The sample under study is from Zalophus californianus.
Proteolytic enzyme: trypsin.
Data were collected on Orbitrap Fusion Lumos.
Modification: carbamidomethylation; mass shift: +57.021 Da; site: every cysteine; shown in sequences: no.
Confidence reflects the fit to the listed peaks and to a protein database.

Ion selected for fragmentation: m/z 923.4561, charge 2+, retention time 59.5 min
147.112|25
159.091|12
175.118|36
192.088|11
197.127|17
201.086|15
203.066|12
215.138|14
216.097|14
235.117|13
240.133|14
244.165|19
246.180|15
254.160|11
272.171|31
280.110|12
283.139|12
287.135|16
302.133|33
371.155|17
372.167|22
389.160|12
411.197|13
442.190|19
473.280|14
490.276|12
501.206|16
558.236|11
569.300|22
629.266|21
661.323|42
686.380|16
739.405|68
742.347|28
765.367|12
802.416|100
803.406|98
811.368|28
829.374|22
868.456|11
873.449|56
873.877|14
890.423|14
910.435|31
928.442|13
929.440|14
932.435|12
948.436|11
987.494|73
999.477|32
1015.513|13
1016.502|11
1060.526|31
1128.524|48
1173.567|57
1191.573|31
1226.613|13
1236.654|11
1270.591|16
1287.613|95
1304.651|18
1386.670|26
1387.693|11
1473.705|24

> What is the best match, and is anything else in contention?
- SDVASVNWNAPSQAFPR (confidence 90%)

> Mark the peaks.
[(175.118, "y1"), (272.171, "y2"), (490.276, "y4"), (802.416, "y7"), (873.449, "y8"), (987.494, "y9"), (1173.567, "y10"), (1287.613, "y11"), (1386.670, "y12"), (1473.705, "y13"), (203.066, "b2"), (302.133, "b3"), (254.160, "y2-H2O"), (1270.591, "y11-NH3"), (442.190, "b5-H2O"), (283.139, "internal NAP"), (287.135, "internal SQA"), (159.091, "imm(W)")]
Probably co-isolated: AYHEQLSVAEITNACFEPANQM[+15.9949]VK (3+, m/z 922.77): y1 147.112, y2 246.180, b3 372.167, b4 501.206, b5 629.266, b6 742.347, y7 803.406, b7 829.374, b8 928.442, b9 999.477, b10 1128.524